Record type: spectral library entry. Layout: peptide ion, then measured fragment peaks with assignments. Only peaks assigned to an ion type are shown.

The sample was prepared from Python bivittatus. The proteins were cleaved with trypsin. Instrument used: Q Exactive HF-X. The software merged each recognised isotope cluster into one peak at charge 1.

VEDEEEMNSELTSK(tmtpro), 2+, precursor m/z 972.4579
201.123 117 a2
202.082 36 internal NS
217.082 69 internal SE
227.066 56 internal ED-H2O
229.118 176 b2
241.082 123 internal EE-H2O
245.077 282 internal ED
246.091 32 internal MN
259.092 293 internal EE
305.214 73 intact tag
344.145 222 b3
356.108 166 internal EDE-H2O
370.124 95 internal EEE-H2O
372.122 35 internal EEM-H2O
374.119 302 internal EDE
388.135 83 internal EEE
390.132 59 internal EEM
445.193 49 a4
451.320 512 y1
455.177 50 b4-H2O
473.188 137 b4
503.162 260 internal EDEE
538.352 828 y2
574.234 35 a5
584.221 71 b5-H2O
602.231 118 b5
621.389 42 y3-H2O
639.400 999 y3
713.262 59 b6-H2O
731.273 164 b6
734.474 46 y4-H2O
752.484 613 y4
863.517 75 y5-H2O
881.527 289 y5
950.548 55 y6-H2O
968.559 423 y6
1065.579 112 y7-NH3
1082.602 386 y7
1196.620 66 y8-NH3
1213.642 236 y8
1324.672 32 y9-H2O
1342.684 117 y9
1471.728 36 y10
Conf.: 0.99

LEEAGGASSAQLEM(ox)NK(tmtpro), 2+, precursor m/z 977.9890
186.087 123 internal AGG
201.087 93 internal EA
215.139 495 a2
243.134 936 b2
257.124 152 internal AGGA
259.092 209 internal EE
287.135 96 internal SAQ
305.214 213 intact tag
312.119 132 internal EEA-H2O
330.129 202 internal EEA
372.176 454 b3
374.167 109 internal SSAQ
443.213 136 b4
451.320 852 y1
557.256 103 b6
565.363 936 y2
600.299 90 a7
610.283 95 b7-H2O
628.293 182 b7
648.400 726 y3-CH4SO
697.315 111 b8-H2O
712.398 841 y3
777.443 878 y4-CH4SO
823.430 156 y4-H2O
841.441 999 y4
890.527 784 y5-CH4SO
954.525 823 y5
1018.585 398 y6-CH4SO
1064.572 153 y6-H2O
1065.557 195 y6-NH3
1082.583 456 y6
1089.622 396 y7-CH4SO
1153.621 396 y7
1176.654 444 y8-CH4SO
1240.653 364 y8
1263.686 475 y9-CH4SO
1327.685 437 y9
1334.723 112 y10-CH4SO
1391.747 98 y11-CH4SO
1398.722 90 y10
1448.766 182 y12-CH4SO
1512.764 148 y12
Conf.: 0.99

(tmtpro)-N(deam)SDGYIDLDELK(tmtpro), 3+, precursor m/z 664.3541
136.076 515 Y immonium
201.123 193 internal ID-CO
217.082 33 internal DE-CO
229.118 260 internal ID
245.077 122 internal DE
305.214 122 intact tag
344.145 83 internal DLD
358.161 27 internal LDE
392.181 21 internal YID
420.241 301 b1
451.320 999 y1
457.229 34 internal IDLD
473.189 21 internal DLDE
507.273 54 b2
564.404 459 y2
604.290 25 b3-H2O
622.300 163 b3
675.436 67 y3-H2O
679.322 653 b4
693.447 162 y3
790.462 23 y4-H2O
808.474 259 y4
814.390 261 a5
824.375 59 b5-H2O
842.385 989 b5
921.557 32 y5
955.469 184 b6
1036.586 56 y6
1070.496 438 b7
1183.580 17 b8
Conf.: 0.99

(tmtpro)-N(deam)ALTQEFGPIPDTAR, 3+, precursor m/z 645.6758
120.081 549 F immonium
155.081 134 internal GP
175.119 177 y1
183.149 297 internal PI-CO
211.144 64 internal PI
212.103 79 internal TQ-H2O
213.087 53 internal PD
230.114 159 internal TQ
240.098 45 internal QE-H2O
246.156 38 y2
258.107 151 internal QE
268.165 37 internal GPI
305.214 80 intact tag
314.134 61 internal PDT
347.204 421 y3
359.155 71 internal TQE
385.171 35 internal PDTA
420.241 448 b1
462.231 44 y4
491.278 615 b2
542.257 148 y5-NH3
559.284 999 y5
576.368 88 a3
604.363 682 b3
672.367 46 y6
677.415 37 a4
687.399 510 b4-H2O
705.410 338 b4
769.420 671 y7
805.476 31 a5
809.413 28 y8-NH3
815.458 136 b5-H2O
826.442 789 y8
833.469 183 b5
934.517 50 a6
962.511 364 b6
973.510 425 y9
1084.544 39 y10-H2O
1102.553 136 y10
1109.578 44 b7
1166.602 62 b8
Conf.: 0.99

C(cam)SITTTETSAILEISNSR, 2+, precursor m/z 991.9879
175.119 140 y1
215.139 131 internal IT
220.075 297 a2
230.059 442 b2-H2O
248.070 711 b2
262.151 87 y2
333.159 128 a3
343.143 912 b3-H2O
361.154 418 b3
376.194 91 y3
444.191 257 b4-H2O
462.202 159 b4
463.226 512 y4
576.310 481 y5
705.353 460 y6
931.521 503 y8
1002.558 480 y9
1089.590 716 y10
1190.638 999 y11
1301.669 128 y12-H2O
1319.681 743 y12
1402.717 100 y13-H2O
1420.728 895 y13
1503.767 84 y14-H2O
1521.776 743 y14
1604.812 101 y15-H2O
1622.823 779 y15
1735.907 105 y16
Conf.: 0.99